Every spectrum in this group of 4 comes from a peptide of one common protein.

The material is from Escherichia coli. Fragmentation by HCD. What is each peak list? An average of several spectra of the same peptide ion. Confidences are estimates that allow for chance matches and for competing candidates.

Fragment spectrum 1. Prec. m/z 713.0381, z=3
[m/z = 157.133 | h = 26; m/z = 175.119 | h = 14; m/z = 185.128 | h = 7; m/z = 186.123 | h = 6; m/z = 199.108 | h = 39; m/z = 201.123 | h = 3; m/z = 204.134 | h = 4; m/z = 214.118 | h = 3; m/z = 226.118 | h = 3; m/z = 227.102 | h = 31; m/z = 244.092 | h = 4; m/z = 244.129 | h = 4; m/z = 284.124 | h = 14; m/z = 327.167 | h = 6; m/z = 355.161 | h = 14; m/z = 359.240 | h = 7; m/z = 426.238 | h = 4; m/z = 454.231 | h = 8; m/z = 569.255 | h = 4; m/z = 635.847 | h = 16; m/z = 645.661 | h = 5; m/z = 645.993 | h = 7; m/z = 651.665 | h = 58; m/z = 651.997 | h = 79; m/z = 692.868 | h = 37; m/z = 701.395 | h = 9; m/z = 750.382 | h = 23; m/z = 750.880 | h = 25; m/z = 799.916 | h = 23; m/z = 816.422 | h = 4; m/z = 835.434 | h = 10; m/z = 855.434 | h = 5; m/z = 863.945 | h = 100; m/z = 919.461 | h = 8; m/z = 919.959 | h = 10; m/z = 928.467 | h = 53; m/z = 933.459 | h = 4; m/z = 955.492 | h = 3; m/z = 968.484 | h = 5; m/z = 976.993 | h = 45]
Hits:
#1 AIPEGAVDNGQLRDVNEAIR (prob. 99%)
Assignments:
mz,ion
157.133,a(2)
175.119,y(1)
185.128,b(2)
186.123,int. VN-CO
199.108,int. PE-CO
214.118,int. VN
227.102,int. PE
244.092,int. NE
284.124,int. PEG
355.161,int. PEGA
359.240,y(3)
454.231,int. PEGAV
569.255,int. PEGAVD
635.847,y(11) 2+
651.665,y(18) 3+
651.997,y(18) 3+ isotope
692.868,y(12) 2+
701.395,y(6)
750.382,y(13) 2+
750.880,y(13) 2+ isotope
799.916,y(14) 2+
816.422,y(7)
835.434,y(15) 2+
855.434,y(16)-NH3 2+
863.945,y(16) 2+
919.461,y(17)-H2O 2+
919.959,y(17)-NH3 2+
928.467,y(17) 2+
955.492,y(8)-NH3
968.484,y(18)-NH3 2+
976.993,y(18) 2+

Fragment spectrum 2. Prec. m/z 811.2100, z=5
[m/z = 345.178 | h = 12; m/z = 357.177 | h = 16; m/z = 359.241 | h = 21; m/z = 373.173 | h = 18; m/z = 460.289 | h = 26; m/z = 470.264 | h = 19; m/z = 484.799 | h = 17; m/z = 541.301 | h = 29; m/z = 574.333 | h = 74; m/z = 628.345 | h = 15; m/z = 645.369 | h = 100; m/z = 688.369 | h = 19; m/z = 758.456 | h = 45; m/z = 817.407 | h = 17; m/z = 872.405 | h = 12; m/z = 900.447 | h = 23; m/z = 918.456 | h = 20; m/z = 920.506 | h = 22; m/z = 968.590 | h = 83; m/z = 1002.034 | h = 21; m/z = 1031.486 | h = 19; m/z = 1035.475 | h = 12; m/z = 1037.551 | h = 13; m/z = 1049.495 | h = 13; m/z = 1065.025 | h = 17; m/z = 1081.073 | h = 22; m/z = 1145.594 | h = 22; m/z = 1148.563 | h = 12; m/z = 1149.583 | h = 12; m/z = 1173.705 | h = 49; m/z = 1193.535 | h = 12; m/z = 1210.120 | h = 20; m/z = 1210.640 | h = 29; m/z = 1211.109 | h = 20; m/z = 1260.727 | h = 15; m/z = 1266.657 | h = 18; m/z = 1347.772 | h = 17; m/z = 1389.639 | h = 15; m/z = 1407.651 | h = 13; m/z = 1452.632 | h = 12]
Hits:
#1 AGVELAFETMVDSGIIEESAYYESLHELPLIANTIAR (prob. 99%)
Assignments:
mz,ion
357.177,b(4)
359.241,y(3)
373.173,int. DSGI
460.289,y(4)
470.264,b(5)
484.799,y(9) 2+
541.301,b(6)
574.333,y(5)
628.345,y(6)-NH3
645.369,y(6)
688.369,b(7)
758.456,y(7)
817.407,b(8)
900.447,b(9)-H2O
918.456,b(9)
920.506,y(16) 2+
968.590,y(9)
1002.034,y(17) 2+
1031.486,b(10)-H2O
1037.551,y(18) 2+
1049.495,b(10)
1081.073,y(19) 2+
1145.594,y(20) 2+
1148.563,b(11)
1149.583,b(11) isotope
1210.120,y(21) 2+
1210.640,y(21) 2+ isotope
1266.657,y(22) 2+
1347.772,y(12)
1389.639,b(14)-H2O
1407.651,b(14)

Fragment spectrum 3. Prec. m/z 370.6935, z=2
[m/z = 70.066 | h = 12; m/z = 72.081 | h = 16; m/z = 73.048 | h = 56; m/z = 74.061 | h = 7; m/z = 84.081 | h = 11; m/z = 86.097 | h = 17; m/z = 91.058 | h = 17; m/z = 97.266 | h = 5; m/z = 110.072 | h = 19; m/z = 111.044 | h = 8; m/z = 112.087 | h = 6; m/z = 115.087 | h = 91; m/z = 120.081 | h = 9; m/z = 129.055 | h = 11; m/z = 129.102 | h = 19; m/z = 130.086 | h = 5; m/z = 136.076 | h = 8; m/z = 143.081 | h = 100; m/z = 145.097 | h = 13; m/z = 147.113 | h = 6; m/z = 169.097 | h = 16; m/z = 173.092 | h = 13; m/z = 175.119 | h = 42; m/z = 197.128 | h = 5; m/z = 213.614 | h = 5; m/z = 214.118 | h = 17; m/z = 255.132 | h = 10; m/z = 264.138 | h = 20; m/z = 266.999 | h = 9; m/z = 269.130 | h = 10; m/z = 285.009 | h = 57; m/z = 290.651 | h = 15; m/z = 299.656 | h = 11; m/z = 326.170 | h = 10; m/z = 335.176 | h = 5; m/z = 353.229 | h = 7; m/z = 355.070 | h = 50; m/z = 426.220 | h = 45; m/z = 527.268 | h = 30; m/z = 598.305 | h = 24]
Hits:
#1 AAATGGHR (prob. 99%)
Assignments:
mz,ion
74.061,immonium T
110.072,immonium H
112.087,immonium R-NH3
115.087,a(2)
143.081,b(2)
145.097,int. AT-CO
173.092,int. AT
175.119,y(1)
213.614,y(4) 2+
214.118,b(3)
255.132,y(5)-H2O 2+
264.138,y(5) 2+
290.651,y(6)-H2O 2+
299.656,y(6) 2+
326.170,y(7)-H2O 2+
335.176,y(7) 2+
426.220,y(4)
527.268,y(5)
598.305,y(6)

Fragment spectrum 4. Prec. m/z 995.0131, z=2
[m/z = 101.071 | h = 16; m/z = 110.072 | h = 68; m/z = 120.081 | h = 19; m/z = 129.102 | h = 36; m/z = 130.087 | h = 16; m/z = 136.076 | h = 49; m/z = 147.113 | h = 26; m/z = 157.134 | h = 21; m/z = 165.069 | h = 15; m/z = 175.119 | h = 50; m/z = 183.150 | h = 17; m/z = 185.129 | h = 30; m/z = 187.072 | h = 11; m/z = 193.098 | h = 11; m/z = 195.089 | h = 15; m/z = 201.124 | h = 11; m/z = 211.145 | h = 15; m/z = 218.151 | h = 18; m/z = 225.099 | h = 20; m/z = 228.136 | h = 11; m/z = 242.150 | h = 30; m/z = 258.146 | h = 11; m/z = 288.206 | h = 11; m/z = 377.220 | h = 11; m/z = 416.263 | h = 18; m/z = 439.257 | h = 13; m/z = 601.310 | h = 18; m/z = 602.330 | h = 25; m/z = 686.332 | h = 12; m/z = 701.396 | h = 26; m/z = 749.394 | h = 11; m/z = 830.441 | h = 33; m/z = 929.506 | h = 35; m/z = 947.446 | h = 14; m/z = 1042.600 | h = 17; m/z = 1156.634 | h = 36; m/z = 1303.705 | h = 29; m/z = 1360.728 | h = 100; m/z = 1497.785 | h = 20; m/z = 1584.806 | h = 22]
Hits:
#1 ALGYSHGFNIVEVGEQIR (prob. 99%)
Assignments:
mz,ion
101.071,immonium Q
110.072,immonium H
120.081,immonium F
136.076,immonium Y
157.134,a(2)
175.119,y(1)
185.129,b(2)
187.072,int. GE
195.089,int. HG
225.099,int. SH
228.136,int. NI
242.150,b(3)
288.206,y(2)
416.263,y(3)
602.330,y(5)
686.332,b(7)
701.396,y(6)
749.394,y(13) 2+
830.441,y(7)
929.506,y(8)
947.446,b(9)
1042.600,y(9)
1156.634,y(10)
1303.705,y(11)
1360.728,y(12)
1497.785,y(13)
1584.806,y(14)

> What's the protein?
Ketol-acid reductoisomerase (NADP(+)) (ilvC, P05793).

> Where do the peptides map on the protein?
ALGYSHGFNIVEVGEQIR (127-144), AAATGGHR (195-202), AGVELAFETMVDSGIIEESAYYESLHELPLIANTIAR (367-403), AIPEGAVDNGQLRDVNEAIR (447-466).

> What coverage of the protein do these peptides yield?
83 of its 491 residues (17%).